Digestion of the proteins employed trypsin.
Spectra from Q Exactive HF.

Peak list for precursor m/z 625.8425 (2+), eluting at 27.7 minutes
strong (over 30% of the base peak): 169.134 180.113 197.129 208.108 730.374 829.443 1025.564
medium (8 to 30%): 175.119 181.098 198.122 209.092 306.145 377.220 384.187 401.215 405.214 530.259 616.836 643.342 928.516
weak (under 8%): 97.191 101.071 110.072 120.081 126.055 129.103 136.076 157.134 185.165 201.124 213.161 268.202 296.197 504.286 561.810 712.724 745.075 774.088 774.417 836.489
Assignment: QPPVVSIEPER (confidence 0.99)
PTMs: none | Elemental formula: C55H91N15O18 | Monoisotopic mass: 1249.6667 Da | Mass error: +3.0 ppm | Backbone bonds with an ion: 9 of 10 | Residues whose order the peaks leave open: P9-E10
Explained peaks: 101.071: a1, 169.134: internal PV-CO, 175.119: y1, 197.129: internal PV, 198.122: a2, 201.124: internal SI, 208.108: b2-H2O, 209.092: b2-NH3, 296.197: internal PVV, 306.145: b3-NH3, 384.187: y3-NH3, 401.215: y3, 405.214: b4-NH3, 504.286: b5-NH3, 530.259: y4, 561.810: y10++, 616.836: precursor-H2O++, 643.342: y5, 730.374: y6, 829.443: y7, 928.516: y8, 1025.564: y9